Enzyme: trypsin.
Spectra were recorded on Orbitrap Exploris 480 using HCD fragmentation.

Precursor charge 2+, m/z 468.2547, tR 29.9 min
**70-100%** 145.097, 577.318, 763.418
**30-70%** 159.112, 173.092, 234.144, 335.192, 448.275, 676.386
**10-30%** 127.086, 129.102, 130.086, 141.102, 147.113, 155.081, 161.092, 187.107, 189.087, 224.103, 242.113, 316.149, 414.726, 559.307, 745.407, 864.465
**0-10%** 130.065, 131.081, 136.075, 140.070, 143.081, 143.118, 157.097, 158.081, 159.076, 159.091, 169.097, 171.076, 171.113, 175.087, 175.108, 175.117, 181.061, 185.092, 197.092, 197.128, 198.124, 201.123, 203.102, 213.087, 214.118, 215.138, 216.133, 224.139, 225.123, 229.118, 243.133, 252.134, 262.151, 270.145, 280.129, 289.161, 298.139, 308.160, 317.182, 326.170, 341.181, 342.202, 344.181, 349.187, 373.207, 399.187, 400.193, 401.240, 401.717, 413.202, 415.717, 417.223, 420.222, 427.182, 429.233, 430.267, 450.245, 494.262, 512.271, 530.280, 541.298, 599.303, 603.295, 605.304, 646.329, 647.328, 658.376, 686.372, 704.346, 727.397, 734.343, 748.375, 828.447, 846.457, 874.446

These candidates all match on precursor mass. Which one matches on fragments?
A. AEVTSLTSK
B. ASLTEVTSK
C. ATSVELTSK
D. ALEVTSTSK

Candidate C: ATSVELTSK. The number of matched b and y ions is 5 for A, 6 for B, 10 for C and 4 for D.

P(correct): 99%
Labelled peaks:
  147.11 y1
  234.14 y2
  335.19 y3
  448.28 y4
  577.32 y5
  289.16 y5^2+
  676.39 y6
  763.42 y7
  864.47 y8
  173.09 b2
  129.10 y1-18
  130.09 y1-17
  216.13 y2-18
  317.18 y3-18
  430.27 y4-18
  559.31 y5-18
  658.38 y6-18
  745.41 y7-18
  373.21 y7-18^2+
  846.46 y8-18
  155.08 b2-18
  242.11 b3-18
  341.18 b4-18
  145.10 a2
  159.11 internal-SV-28
  161.09 internal-TS-28
  169.10 internal-SV-18
  171.08 internal-TS-18
  187.11 internal-SV
  189.09 internal-TS
  197.13 internal-LT-18
  201.12 internal-VE-28
  215.14 internal-LT
  225.12 internal-EL-18
  229.12 internal-VE
  243.13 internal-EL
  298.14 internal-SVE-18
  316.15 internal-SVE
  326.17 internal-ELT-18
  342.20 internal-VEL
  344.18 internal-ELT
  429.23 internal-SVEL